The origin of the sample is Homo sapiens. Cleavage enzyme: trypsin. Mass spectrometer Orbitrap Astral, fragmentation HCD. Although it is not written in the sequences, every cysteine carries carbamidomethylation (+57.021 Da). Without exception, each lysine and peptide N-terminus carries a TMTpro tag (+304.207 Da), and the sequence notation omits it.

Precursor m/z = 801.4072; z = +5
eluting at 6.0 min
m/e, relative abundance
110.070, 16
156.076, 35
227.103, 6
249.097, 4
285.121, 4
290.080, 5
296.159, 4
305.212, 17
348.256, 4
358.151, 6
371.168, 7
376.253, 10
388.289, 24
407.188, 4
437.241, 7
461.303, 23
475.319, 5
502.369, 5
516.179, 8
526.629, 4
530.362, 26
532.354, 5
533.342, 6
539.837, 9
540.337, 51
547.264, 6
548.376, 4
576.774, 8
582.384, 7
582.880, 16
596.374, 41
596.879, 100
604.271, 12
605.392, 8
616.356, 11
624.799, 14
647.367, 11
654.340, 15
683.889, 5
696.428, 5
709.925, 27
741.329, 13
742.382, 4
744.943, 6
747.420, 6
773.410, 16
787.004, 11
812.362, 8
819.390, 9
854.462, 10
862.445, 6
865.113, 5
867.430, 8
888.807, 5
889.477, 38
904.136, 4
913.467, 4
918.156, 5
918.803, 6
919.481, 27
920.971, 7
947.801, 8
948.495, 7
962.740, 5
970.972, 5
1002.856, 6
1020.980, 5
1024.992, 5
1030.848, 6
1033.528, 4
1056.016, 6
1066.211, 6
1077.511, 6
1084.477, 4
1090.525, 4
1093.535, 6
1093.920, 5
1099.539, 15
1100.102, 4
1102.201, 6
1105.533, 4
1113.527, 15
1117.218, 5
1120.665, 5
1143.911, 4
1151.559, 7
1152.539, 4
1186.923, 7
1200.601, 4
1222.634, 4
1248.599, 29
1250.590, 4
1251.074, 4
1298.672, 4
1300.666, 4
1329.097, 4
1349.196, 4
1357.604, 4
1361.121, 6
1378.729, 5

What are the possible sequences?
AVGDKLPECEADDGCPKPPEIAHGYVEH, probability 99%

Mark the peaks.
ion	m/z
Imm-H	110.070
y1	156.076
int. PE	227.103
y2	285.121
int. EC	290.080
tag ion	305.212
a1	348.256
int. HGY	358.151
y6++	371.168
b1	376.253
int. PPEI	437.241
b2	475.319
int. PK-CO	502.369
int. PK	530.362
b5++	540.337
b6++	596.879
y5	604.271
y11++	624.799
b4	647.367
b8++	709.925
y6	741.329
y7	812.362
b10++	854.462
y13++	889.477
b14-NH3++	1024.992
b14++	1033.528
b15++	1113.527
y10	1151.559
y11	1248.599
y21++	1357.604

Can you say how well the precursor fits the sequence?
A theoretical m/z of 801.4087 puts the error at -1.9 ppm.